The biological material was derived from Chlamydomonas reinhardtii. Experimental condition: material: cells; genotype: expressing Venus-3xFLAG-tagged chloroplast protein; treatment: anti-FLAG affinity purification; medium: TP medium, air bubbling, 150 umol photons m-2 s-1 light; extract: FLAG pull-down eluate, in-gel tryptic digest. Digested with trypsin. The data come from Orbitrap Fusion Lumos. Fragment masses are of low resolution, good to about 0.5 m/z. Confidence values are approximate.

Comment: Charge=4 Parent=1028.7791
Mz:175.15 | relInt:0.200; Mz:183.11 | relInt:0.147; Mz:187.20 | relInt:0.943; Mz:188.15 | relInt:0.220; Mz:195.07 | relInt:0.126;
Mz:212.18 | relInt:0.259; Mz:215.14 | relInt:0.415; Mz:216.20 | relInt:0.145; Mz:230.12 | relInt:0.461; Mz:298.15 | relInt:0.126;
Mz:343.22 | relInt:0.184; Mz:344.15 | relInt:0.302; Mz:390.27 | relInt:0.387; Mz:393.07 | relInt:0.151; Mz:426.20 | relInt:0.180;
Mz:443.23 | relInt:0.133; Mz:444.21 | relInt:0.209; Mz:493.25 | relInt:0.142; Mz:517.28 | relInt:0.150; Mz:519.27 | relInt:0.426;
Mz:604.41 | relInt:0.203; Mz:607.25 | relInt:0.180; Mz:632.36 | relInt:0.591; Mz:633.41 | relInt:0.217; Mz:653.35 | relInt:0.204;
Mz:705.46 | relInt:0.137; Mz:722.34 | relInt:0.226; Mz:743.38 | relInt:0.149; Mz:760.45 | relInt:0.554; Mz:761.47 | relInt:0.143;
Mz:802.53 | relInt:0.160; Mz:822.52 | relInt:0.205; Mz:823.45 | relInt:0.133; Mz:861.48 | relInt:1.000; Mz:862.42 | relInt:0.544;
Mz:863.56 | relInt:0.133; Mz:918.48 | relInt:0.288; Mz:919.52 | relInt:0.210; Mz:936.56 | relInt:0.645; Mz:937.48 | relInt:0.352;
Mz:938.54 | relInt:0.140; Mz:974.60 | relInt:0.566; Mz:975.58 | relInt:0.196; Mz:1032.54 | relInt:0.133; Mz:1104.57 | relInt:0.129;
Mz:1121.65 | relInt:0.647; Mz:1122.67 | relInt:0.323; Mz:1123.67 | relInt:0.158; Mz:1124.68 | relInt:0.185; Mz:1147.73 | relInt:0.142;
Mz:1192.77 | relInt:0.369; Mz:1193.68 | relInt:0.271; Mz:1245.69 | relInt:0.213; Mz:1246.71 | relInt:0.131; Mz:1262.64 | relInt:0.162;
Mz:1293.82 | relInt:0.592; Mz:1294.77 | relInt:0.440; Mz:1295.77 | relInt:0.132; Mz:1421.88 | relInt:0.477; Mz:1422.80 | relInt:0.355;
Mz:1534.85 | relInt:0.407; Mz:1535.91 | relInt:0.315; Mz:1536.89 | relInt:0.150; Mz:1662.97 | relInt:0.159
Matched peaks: 175.15 = y1, 390.27 = y3, 519.27 = y4, 632.36 = y5, 760.45 = y6, 861.48 = y7, 974.60 = y8, 1121.65 = y9, 1192.77 = y10, 1293.82 = y11, 1421.88 = y12, 1534.85 = y13, 1662.97 = y14, 1032.54 = y18^2, 1124.68 = y20^2, 1262.64 = y22^2, 215.14 = b2, 444.21 = b4, 607.25 = b5, 822.52 = b7, 936.56 = b8, 517.28 = b9^2, 1245.69 = b11, 743.38 = y6-NH3, 1104.57 = y9-NH3, 298.15 = b3-H2O, 426.20 = b4-H2O, 918.48 = b8-H2O, 187.20 = a2, 633.41 = y5 iso1, 761.47 = y6 iso1, 823.45 = b7 iso1, 862.42 = y7 iso1, 937.48 = b8 iso1, 975.58 = y8 iso1, 1122.67 = y9 iso1, 1193.68 = y10 iso1, 1246.71 = b11 iso1, 1294.77 = y11 iso1, 1422.80 = y12 iso1, 1535.91 = y13 iso1
Sequence: TLTQYSKNPLVNNDFENAEGLTKLQTAFLTQIESQR (99%)
Modifications: none; Elemental formula: C180H287N49O61; Calculated mass: 4111.0862 Da; Precursor error: +0.3 ppm; Taxon: Chlamydomonas reinhardtii; Measured neutral mass: 4111.087 Da